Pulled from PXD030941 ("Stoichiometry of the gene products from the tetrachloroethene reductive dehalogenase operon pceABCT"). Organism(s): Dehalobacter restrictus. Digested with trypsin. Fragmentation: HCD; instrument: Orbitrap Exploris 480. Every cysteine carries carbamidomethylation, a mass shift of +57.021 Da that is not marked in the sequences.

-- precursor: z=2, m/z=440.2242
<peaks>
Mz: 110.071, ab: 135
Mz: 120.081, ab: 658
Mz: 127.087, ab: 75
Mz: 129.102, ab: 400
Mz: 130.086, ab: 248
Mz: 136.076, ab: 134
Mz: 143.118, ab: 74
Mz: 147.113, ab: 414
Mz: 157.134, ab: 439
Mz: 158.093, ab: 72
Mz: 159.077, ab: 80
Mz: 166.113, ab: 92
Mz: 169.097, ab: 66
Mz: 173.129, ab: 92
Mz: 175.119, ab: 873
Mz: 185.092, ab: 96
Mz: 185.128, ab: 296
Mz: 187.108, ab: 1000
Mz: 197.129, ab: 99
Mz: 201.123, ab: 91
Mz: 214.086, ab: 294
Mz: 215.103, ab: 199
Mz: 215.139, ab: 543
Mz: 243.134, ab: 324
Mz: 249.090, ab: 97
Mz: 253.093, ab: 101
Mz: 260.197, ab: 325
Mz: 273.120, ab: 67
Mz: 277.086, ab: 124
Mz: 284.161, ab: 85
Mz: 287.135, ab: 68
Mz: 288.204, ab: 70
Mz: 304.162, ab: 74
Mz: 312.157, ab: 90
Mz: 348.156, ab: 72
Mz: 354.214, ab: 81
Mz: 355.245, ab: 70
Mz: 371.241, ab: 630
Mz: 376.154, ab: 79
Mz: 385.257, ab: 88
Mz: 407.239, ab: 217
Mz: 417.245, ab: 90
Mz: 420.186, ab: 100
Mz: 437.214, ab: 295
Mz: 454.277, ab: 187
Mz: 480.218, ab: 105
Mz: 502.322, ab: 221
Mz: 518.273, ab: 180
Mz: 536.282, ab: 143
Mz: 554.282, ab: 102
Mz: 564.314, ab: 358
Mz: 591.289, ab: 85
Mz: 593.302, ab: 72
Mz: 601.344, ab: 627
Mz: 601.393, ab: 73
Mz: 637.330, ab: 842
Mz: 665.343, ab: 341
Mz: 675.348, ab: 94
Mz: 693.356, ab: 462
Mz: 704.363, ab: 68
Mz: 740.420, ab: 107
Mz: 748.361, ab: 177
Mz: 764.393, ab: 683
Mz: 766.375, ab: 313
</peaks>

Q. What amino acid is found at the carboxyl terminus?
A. Arginine (R).

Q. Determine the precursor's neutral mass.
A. M = (m/z − 1.00728) × 2 = 878.434 Da.

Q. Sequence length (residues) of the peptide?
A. Residues: 7.

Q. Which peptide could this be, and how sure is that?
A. DVFM[Oxidation]PVR
ID confidence: secure, 98%
Not ruled out: -

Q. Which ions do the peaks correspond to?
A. y1 at 175.12, y3 at 371.24, y4 at 518.27, y5 at 665.34, b2 at 215.10, y1-NH3 at 158.09, y3-NH3 at 354.21, y4-CH4SO at 454.28, y5-CH4SO at 601.34, a2 at 187.11, imm F at 120.08
Probable second peptide in the scan: IAEFIER, 2+, precursor 439.24. Ions: b2 at 185.13, y2 at 304.16, y3 at 417.25, y4 at 564.31, y5 at 693.36, y6 at 764.39